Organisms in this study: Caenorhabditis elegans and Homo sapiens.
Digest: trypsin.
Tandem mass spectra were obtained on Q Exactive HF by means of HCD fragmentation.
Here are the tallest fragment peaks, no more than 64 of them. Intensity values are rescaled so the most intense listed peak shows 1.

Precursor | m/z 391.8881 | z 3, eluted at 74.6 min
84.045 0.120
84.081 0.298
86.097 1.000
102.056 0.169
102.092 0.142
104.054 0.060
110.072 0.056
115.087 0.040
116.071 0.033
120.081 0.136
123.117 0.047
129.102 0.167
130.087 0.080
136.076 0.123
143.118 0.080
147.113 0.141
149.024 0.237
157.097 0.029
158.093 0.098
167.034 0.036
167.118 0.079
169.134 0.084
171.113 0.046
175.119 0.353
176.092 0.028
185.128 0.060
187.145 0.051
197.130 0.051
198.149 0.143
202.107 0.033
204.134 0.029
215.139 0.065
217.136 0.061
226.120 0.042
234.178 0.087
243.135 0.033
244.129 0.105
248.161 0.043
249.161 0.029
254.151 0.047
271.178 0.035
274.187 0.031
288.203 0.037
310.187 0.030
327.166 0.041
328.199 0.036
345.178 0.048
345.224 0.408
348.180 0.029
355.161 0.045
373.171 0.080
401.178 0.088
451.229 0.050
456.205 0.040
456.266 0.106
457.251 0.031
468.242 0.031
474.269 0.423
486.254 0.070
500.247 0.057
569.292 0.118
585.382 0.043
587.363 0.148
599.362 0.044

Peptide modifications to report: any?
No, nothing to report.

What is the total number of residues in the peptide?
A total of 10 residues.

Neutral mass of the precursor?
The expression (m/z − 1.00728) × 3 evaluates to 1172.642 Da.

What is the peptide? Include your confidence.
KDELTLEGIR (confidence 99%)

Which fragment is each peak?
84.045 is immonium E-H2O, 84.081 is immonium K-NH3, 86.097 is immonium L/I, 102.056 is immonium E, 143.118 is int(GI-CO), 158.093 is y1-NH3, 171.113 is int(GI), 175.119 is y1, 187.145 is int(LT-CO), 197.130 is int(LT-H2O), 215.139 is int(LT), 226.120 is b2-H2O, 243.135 is int(EL), 244.129 is b2, 271.178 is y2-NH3, 288.203 is y2, 328.199 is y3-NH3, 345.178 is a3, 345.224 is y3, 355.161 is b3-H2O, 373.171 is b3, 457.251 is y8-NH3(2+), 468.242 is b4-H2O, 474.269 is y4, 486.254 is b4, 569.292 is b5-H2O

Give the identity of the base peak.
At m/z 86.097: immonium L/I, corresponding to the immonium ion of leucine or isoleucine.